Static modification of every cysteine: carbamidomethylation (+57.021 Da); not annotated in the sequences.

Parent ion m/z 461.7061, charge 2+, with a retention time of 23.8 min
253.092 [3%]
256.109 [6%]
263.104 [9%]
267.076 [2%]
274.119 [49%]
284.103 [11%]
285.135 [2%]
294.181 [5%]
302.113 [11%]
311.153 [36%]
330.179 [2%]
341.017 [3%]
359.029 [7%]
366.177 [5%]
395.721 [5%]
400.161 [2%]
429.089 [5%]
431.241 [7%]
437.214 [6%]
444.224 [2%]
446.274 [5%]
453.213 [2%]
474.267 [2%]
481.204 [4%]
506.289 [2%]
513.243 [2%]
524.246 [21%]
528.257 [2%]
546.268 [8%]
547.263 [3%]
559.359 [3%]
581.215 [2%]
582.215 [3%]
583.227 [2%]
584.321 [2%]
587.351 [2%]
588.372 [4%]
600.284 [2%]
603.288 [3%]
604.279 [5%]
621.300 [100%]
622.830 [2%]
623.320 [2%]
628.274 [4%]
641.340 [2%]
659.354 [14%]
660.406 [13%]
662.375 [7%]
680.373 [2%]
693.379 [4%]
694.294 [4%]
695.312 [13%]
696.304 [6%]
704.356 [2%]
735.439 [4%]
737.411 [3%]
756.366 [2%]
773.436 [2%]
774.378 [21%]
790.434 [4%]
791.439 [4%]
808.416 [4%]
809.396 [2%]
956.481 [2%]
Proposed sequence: DWPSFDR
P(correct): 70%
Ion assignments:
- internal FD, 263.10
- a2, 274.12
- b2-H2O, 284.10
- b2, 302.11
- y5++, 311.15
- y3, 437.21
- y4, 524.25
- y5-H2O, 603.29
- y5, 621.30

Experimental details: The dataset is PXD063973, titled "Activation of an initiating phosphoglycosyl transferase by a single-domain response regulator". Species of origin: Myxococcus xanthus DK 1622. Recorded for this sample: strain: DK1622 background; material: cells. The protease here was trypsin. Fragmentation: HCD; instrument: Orbitrap Exploris 480.